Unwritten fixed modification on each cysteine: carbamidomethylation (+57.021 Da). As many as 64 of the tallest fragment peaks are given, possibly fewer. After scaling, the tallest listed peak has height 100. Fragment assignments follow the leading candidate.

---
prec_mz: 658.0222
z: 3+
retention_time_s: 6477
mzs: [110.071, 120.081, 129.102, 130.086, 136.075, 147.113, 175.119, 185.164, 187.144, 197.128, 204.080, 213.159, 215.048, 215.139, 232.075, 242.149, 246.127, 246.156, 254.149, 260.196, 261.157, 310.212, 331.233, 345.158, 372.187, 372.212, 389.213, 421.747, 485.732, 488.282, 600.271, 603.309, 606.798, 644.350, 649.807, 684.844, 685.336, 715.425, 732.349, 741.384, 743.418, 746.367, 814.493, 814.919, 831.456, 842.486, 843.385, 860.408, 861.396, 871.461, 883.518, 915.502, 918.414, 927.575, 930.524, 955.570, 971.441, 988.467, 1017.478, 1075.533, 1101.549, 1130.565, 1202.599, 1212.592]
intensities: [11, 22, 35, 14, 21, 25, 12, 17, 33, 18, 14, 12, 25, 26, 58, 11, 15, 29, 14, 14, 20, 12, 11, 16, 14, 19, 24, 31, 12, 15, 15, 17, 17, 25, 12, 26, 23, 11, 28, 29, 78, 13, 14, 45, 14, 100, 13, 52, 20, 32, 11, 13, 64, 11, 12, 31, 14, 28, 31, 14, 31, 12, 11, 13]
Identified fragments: y1+ +K at 147.11, y2+ +N at 261.16, y3+ +Q at 389.21, y4+ +V at 488.28, y6+ +EE at 746.37, y7+ +D at 861.40, y8+ +G at 918.41, y9+ +V at 1017.48, y10+ +I at 1130.57, b5+ at 644.35, b6+ +V at 743.42, b6++ at 372.21, b7+ +V at 842.49, b7++ at 421.75, b8+ +I at 955.57, y1-H2O+ at 129.10, y1-NH3+ at 130.09, y3-NH3+ at 372.19, y7-H2O+ at 843.39, a6+ at 715.43, a7+ at 814.49, a8+ at 927.58, internal-VI-CO at 185.16, internal-VP at 197.13, internal-VI at 213.16, imm Y at 136.08
Match: QRVPYVVIVGDEEVQNK [very strong, 99%]
Calculated monoisotopic mass: 1971.0425 Da
Share of listed intensity explained: 46%
Bond coverage: 11 of 16
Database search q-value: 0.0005
Residues the ladder does not order: Q1-Y5

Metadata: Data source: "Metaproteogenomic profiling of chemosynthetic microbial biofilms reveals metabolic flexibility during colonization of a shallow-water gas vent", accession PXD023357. Sample conditions: organism: microbial mat metagenome (Epsilon- and Gammaproteobacteria); material: filamentous microbial biofilm; setting: shallow-water marine gas vent, about 3 m depth; extract: total protein, Laemmli buffer and urea, in-gel trypsin digest; method: label-free nanoLC-MS/MS, C18, Q Exactive HF, data-dependent acquisition. Digestion was done with trypsin.